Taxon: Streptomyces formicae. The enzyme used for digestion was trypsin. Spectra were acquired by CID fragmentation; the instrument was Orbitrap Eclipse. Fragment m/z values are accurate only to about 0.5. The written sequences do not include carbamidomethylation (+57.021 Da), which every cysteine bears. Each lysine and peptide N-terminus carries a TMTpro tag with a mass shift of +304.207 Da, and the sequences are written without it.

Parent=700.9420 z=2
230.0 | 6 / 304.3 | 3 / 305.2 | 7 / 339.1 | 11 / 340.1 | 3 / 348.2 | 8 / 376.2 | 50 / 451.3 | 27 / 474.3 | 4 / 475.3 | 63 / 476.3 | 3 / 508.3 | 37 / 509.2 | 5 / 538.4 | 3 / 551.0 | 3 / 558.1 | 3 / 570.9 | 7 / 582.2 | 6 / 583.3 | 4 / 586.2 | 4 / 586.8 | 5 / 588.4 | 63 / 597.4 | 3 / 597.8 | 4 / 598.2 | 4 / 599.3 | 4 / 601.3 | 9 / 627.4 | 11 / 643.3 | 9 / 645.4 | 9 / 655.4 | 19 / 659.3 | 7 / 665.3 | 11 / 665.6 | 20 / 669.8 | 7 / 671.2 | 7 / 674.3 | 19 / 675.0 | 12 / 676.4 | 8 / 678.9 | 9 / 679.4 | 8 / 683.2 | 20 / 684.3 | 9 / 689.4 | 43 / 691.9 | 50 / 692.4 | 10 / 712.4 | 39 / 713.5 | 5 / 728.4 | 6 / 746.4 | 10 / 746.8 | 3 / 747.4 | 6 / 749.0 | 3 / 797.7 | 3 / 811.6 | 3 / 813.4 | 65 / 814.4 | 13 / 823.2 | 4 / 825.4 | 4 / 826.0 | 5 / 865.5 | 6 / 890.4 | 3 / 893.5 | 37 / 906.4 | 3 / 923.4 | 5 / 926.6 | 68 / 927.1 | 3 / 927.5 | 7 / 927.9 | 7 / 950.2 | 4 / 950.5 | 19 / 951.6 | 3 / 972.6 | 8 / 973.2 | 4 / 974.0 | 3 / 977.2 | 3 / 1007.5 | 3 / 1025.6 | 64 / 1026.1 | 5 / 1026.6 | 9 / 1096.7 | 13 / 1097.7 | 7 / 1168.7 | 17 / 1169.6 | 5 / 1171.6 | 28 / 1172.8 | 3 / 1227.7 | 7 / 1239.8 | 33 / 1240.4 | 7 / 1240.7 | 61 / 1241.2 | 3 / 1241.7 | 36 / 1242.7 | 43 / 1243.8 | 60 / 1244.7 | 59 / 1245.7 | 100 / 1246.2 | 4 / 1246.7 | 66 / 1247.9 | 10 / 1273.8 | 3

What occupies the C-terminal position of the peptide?
Residue: lysine (K).

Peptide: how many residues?
It contains 8 residues.

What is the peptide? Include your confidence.
AVLTGFGK (99%)

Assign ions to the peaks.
{"926.6": "y6", "813.4": "y5", "1025.6": "y7", "475.3": "b2", "588.4": "b3", "691.9": "p-H2O++", "376.2": "b1", "689.4": "b4", "712.4": "y4", "893.5": "b6", "508.3": "y2", "451.3": "y1", "950.5": "b7", "655.4": "y3", "814.4": "y5 isotope", "746.4": "b5", "348.2": "a1", "865.5": "a6", "728.4": "b5-H2O", "509.2": "y2 isotope", "713.5": "y4 isotope", "951.6": "b7 isotope", "476.3": "b2 isotope", "1007.5": "y7-H2O"}